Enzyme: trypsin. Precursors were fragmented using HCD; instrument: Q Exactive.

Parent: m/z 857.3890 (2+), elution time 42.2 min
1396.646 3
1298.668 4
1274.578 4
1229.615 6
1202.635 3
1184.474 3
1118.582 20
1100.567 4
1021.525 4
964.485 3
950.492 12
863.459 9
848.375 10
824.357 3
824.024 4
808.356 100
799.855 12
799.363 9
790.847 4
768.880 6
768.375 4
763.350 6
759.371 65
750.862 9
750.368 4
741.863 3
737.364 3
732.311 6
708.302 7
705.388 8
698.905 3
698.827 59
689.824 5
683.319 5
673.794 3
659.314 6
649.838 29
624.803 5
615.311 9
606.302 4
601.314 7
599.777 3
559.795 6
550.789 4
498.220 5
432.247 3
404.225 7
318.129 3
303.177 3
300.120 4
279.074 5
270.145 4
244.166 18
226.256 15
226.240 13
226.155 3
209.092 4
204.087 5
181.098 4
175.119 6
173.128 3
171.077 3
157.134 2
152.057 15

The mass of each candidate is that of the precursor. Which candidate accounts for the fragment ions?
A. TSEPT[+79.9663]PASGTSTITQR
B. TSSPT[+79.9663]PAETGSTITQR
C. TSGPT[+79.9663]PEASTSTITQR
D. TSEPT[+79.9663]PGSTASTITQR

Option A: TSEPT[+79.9663]PASGTSTITQR. Match counts for b and y ions: 13 for A, 6 for B, 5 for C and 11 for D.

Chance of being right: 99%
Peak annotations: 698.827 [y13++] | 649.838 [y13-H3PO4++] | 1118.582 [y11] | 950.492 [y9] | 848.375 [precursor-H2O++] | 863.459 [y8] | 705.388 [y6] | 404.225 [y3] | 601.314 [y12-H3PO4++] | 763.350 [y14++] | 175.119 [y1] | 559.795 [y11++] | 689.824 [y13-H2O++] | 498.220 [b5-H3PO4] | 550.789 [y11-H2O++] | 300.120 [b3-H2O] | 1100.567 [y11-H2O] | 1298.668 [y13-H3PO4] | 1021.525 [y10] | 318.129 [b3] | 303.177 [y2] | 1396.646 [y13] | 171.077 [b2-H2O]